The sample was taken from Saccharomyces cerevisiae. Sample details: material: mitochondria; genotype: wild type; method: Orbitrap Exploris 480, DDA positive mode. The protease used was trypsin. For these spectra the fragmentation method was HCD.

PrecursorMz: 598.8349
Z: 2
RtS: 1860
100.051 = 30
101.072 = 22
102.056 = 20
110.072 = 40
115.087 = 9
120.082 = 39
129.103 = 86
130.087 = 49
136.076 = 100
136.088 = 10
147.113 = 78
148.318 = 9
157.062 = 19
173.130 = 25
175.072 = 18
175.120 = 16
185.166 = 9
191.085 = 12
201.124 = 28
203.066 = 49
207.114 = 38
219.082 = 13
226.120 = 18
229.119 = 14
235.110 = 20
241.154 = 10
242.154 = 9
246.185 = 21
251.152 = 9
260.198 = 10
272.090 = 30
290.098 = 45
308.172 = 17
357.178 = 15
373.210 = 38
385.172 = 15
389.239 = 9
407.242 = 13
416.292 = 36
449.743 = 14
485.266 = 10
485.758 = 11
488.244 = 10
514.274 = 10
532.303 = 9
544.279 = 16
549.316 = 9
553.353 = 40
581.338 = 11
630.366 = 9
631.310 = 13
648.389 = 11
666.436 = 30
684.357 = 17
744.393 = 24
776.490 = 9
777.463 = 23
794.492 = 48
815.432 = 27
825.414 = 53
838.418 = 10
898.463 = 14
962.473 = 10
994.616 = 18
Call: SDSIQLHGLVK
Posterior probability: 0.90
Modifications: none
Theoretical neutral mass: 1195.6561 Da
Precursor error: -0.7 ppm
Bonds covered: 9 of 10
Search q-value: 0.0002
Neutral mass: 1195.655 Da
Residues the ladder does not order: S1-D2
What each peak is:
| m/z | ion |
|---|---|
| 129.103 | y1-H2O |
| 147.113 | y1 |
| 203.066 | b2 |
| 130.087 | y1-NH3 |
| 794.492 | y7 |
| 290.098 | b3 |
| 553.353 | y5 |
| 110.072 | imm(H) |
| 416.292 | y4 |
| 272.090 | b3-H2O |
| 666.436 | y6 |
| 777.463 | y7-NH3 |
| 101.072 | imm(Q) |
| 246.185 | y2 |
| 994.616 | y9 |
| 175.072 | a2 |
| 385.172 | b4-H2O |
| 407.242 | internal HGLV |
| 838.418 | b8 |
| 389.239 | y7-NH3^2 |